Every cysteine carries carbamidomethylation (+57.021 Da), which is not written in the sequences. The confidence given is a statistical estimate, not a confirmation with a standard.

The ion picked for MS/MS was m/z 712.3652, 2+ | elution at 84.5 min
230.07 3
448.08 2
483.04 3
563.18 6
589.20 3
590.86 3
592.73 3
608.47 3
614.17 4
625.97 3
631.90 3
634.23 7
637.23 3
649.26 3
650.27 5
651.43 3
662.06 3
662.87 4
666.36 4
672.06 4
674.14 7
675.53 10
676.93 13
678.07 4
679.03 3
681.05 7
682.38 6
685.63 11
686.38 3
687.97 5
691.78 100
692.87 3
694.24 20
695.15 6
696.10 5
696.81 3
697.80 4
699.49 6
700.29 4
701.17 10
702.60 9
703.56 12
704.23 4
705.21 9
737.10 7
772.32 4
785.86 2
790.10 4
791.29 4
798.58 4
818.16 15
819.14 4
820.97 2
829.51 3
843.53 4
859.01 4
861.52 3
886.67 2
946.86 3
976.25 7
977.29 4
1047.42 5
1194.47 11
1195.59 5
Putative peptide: TQFASALAADLGMK
Confidence: secure
Share of listed intensity explained: 21%
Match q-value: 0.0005
Annotation:
230.07,b2
563.18,y5
589.20,b6-NH3
634.23,y6
701.17,b7-H2O
703.56,prec-H2O^2
705.21,y7
772.32,b8-H2O
818.16,y8
819.14,y8+i
1047.42,y11
1194.47,y12
1195.59,y12+i

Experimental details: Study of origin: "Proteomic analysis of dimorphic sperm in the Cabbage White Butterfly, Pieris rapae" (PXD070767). The sample originates from Pieris rapae rapae. The study characterizes the sperm proteome of the Cabbage White butterfly, comparing fertilizing eupyrene sperm with anucleate apyrene sperm. Sperm morphs were separated by panning from wild-caught adult males, pooled three males per biological replicate (six per morph), and analyzed label-free with technical replicates. Experimental condition: health: wild-caught adult male. Cleavage enzyme: trypsin. Instrument: Orbitrap Fusion Lumos; fragmentation: CID. The fragment scans are low resolution (about ±0.5 m/z).